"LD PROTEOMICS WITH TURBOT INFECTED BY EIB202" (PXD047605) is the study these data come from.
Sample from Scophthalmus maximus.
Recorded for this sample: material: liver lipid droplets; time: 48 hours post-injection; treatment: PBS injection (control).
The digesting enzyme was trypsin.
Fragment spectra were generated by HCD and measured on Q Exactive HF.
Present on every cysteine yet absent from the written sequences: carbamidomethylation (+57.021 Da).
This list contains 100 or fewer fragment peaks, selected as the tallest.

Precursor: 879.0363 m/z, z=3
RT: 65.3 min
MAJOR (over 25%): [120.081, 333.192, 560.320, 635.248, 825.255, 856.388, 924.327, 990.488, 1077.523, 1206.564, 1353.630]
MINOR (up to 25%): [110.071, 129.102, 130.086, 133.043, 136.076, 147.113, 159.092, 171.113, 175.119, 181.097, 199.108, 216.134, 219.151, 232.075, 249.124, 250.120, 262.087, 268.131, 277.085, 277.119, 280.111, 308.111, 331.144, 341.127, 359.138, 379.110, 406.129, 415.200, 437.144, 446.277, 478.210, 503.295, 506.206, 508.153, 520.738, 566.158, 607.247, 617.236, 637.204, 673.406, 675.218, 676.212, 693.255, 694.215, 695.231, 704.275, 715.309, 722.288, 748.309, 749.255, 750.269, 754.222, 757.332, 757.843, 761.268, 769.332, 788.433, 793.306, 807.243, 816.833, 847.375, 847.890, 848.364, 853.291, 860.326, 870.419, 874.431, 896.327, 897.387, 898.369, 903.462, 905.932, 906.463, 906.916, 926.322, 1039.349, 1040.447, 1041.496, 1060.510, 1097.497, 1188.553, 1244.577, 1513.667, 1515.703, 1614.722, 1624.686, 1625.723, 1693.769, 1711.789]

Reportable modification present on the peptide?
Yes (oxidation on M3).

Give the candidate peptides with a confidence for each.
ACM[Oxidation]EEGMVPTCFESSDDLGGLWK
ID confidence: very strong, 99%
Also possible: none close

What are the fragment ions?
120.081 [imm. F], 129.102 [y1-H2O+], 130.086 [y1-NH3+], 133.043 [imm. C(cam)], 147.113 [y1+], 159.092 [imm. W], 171.113 [int LG], 181.097 [int PT-H2O], 199.108 [int PT], 232.075 [b2+], 249.124 [int FE-CO], 262.087 [int TC], 277.085 [int M[Oxidation]E], 277.119 [int FE], 333.192 [y2+], 341.127 [int PTC-H2O], 359.138 [int PTC], 379.110 [b3+], 406.129 [int M[Oxidation]EE], 446.277 [y3+], 503.295 [y4+], 506.206 [int PTCF], 508.153 [b4+], 560.320 [y5+], 566.158 [int CM[Oxidation]EE], 635.248 [int PTCFE], 637.204 [b5+], 673.406 [y6+], 676.212 [b6-H2O+], 694.215 [b6+], 757.332 [y13++], 788.433 [y7+], 807.243 [b7-H2O+], 825.255 [b7+], 847.375 [y15-H2O++], 856.388 [y15++], 860.326 [b8-CH4SO+], 896.327 [a8+], 903.462 [y8+], 905.932 [y16++], 924.327 [b8+], 990.488 [y9+], 1060.510 [y10-NH3+], 1077.523 [y10+], 1188.553 [y11-H2O+], 1206.564 [y11+], 1353.630 [y12+], 1513.667 [y13+], 1614.722 [y14+], 1693.769 [y15-H2O+], 1711.789 [y15+]

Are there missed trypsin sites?
No.